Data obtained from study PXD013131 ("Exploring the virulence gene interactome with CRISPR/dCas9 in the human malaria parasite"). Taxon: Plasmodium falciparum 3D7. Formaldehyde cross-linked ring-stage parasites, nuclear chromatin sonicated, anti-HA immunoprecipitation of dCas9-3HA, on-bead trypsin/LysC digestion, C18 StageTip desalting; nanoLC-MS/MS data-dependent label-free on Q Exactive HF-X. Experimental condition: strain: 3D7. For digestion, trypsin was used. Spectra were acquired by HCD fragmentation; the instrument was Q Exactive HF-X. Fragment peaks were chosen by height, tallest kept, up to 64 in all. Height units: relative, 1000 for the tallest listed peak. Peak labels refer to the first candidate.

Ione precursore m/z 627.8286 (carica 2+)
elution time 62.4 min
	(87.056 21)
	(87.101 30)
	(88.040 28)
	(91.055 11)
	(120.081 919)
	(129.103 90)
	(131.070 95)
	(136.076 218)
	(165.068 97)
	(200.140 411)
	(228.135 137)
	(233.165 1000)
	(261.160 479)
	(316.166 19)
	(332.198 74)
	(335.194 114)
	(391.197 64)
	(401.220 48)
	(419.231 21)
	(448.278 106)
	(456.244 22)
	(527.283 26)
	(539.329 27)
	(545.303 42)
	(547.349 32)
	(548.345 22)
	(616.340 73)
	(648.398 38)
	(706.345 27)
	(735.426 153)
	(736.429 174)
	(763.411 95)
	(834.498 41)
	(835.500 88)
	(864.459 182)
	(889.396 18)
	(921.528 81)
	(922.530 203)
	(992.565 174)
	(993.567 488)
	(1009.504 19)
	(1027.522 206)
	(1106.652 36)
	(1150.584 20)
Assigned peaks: 545.303 -> y4 | 616.340 -> y5 +A | 763.411 -> y6 +F | 864.459 -> y7 +T | 1027.522 -> y8 +Y | 228.135 -> b2 +NL | 391.197 -> b3 +Y | 1009.504 -> y8-H2O | 87.056 -> a1 | 200.140 -> a2 | 120.081 -> imm(F) | 136.076 -> imm(Y)
Peptide call: NLYTFAQEIR, probability 99%
Mods: none
Elemental formula: C57H87N15O17
Theoretical neutral mass: 1253.6404 Da
Share of listed intensity explained: 38%
Backbone bonds with an ion: 5 of 9
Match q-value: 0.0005
Protein's organism: Plasmodium falciparum
Measured neutral mass: 1253.643 Da